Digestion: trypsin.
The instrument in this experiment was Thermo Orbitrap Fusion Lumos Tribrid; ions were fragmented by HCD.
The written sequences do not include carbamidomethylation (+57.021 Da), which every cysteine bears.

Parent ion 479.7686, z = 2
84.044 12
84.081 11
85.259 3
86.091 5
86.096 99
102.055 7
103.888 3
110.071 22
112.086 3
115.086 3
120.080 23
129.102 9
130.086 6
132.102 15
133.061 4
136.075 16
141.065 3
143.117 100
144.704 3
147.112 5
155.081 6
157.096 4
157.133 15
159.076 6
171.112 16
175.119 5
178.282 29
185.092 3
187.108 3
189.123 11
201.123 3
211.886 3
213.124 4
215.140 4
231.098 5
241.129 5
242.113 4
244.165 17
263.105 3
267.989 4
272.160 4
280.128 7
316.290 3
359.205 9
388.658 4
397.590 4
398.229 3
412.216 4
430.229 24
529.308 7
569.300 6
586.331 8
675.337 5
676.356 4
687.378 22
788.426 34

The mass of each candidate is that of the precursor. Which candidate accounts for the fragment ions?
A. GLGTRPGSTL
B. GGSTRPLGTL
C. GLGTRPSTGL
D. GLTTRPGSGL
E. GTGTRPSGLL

Answer: D
Matched ions (b and y): 3 for A, 1 for B, 4 for C, 9 for D and 2 for E.

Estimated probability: 99%
Peak assignments:
ion	m/z
imm L/I	86.096
imm R-NH3	112.086
y1+	132.102
a2+	143.117
int PG	155.081
b2+	171.112
y2+	189.123
int LT	215.140
int PGS	242.113
a3+	244.165
b3+	272.160
int TTR	359.205
y5-H2O+	412.216
y5+	430.229
b5+	529.308
y6-NH3+	569.300
y6+	586.331
y7+	687.378
y8+	788.426